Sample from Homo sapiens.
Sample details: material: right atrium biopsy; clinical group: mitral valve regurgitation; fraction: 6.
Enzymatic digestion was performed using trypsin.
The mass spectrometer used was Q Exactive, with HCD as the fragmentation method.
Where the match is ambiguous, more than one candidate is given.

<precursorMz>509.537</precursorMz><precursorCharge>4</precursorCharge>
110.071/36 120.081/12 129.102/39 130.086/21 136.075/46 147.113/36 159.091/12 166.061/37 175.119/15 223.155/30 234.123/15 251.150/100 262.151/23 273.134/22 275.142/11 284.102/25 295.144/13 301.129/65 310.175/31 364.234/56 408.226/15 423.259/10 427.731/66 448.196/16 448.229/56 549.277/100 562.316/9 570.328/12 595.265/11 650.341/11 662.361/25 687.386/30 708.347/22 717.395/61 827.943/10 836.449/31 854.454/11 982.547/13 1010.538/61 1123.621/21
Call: IHIPFKGRPTPEITWSR (99%)
Modifications: none; Species: Homo sapiens; Stretches of unproven order: I1-H2, P4-K6, G7-E12
What each peak is:
110.071: immonium H
120.081: immonium F
159.091: immonium W
175.119: y1
223.155: a2
251.150: b2
262.151: y2
275.142: y4^2+
364.234: b3
448.229: y3
549.277: y4
650.341: y11^2+
662.361: y5
687.386: b12^2+
827.943: y14-NH3^2+
836.449: y14^2+